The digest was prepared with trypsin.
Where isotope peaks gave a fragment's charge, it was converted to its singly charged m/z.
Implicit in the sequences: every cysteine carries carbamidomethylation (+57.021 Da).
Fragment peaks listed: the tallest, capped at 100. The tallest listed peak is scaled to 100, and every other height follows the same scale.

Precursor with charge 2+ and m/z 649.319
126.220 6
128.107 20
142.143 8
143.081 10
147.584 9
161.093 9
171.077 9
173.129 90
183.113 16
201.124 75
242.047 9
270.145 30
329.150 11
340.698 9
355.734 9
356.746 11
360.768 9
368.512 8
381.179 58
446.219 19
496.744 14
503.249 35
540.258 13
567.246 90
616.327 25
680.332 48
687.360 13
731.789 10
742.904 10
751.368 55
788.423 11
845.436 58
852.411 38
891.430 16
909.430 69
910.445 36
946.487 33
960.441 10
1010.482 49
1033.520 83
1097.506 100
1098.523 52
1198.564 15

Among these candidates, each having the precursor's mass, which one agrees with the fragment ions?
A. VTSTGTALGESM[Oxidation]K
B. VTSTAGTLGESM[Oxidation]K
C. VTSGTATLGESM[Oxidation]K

VTSTGTALGESM[Oxidation]K (A). Count of matched b and y ions: 12 for A, 9 for B and 10 for C.

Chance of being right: 0.99
Peaks accounted for:
- a2, 173.13
- b2-H2O, 183.11
- b2, 201.12
- b3-H2O, 270.15
- y3, 381.18
- b5, 446.22
- y10-H2O²⁺, 496.74
- y5-CH4SO, 503.25
- y11-H2O²⁺, 540.26
- y5, 567.25
- y6-CH4SO, 616.33
- y6, 680.33
- y7, 751.37
- b9, 788.42
- y9-CH4SO, 845.44
- y8, 852.41
- y9-H2O, 891.43
- y9, 909.43
- y10-CH4SO, 946.49
- y10, 1010.48
- y11-CH4SO, 1033.52
- y11, 1097.51
- y12, 1198.56